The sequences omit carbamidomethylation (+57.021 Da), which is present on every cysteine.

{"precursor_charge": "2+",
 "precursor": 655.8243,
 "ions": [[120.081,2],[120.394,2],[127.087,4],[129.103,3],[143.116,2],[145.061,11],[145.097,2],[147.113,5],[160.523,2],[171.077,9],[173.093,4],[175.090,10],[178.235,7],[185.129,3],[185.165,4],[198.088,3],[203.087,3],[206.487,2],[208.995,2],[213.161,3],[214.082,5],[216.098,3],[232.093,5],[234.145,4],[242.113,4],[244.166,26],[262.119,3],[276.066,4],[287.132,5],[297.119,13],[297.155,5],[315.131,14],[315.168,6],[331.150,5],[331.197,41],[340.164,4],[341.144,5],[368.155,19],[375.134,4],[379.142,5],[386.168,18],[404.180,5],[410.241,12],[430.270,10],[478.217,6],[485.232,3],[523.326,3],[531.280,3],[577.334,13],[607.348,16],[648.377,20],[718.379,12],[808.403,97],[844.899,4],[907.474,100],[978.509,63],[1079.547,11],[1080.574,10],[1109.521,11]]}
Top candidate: SGSTAVCAFVSPK
Estimated probability: 0.99
Alternative assignments: none in contention
Modifications: only the fixed ones
Calculated mass: 1309.6336 Da
Explained intensity: 69%
Bond coverage: 11 of 12
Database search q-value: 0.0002
Assignments: 120.081 [immonium F], 129.103 [y1-H2O], 145.061 [b2], 145.097 [internal-TA-CO], 147.113 [y1], 173.093 [internal-TA], 214.082 [b3-H2O], 232.093 [b3], 244.166 [y2], 315.131 [b4-H2O], 331.197 [y3], 379.142 [internal-CAF], 386.168 [b5-H2O], 404.180 [b5], 430.270 [y4], 485.232 [b6-H2O], 531.280 [y10-H2O++], 577.334 [y5], 648.377 [y6], 808.403 [y7], 907.474 [y8], 978.509 [y9], 1079.547 [y10]

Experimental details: Organisms in this study: Spodoptera frugiperda and Trichoplusia ni. Sample details: strain: High Five; material: cells; extract: tryptic peptides, high pH reversed-phase prefractionated; method: MaxQuant Andromeda peak list, HCD FTMS. Cleaved with trypsin. Note that fragments of known charge are reported as if singly charged.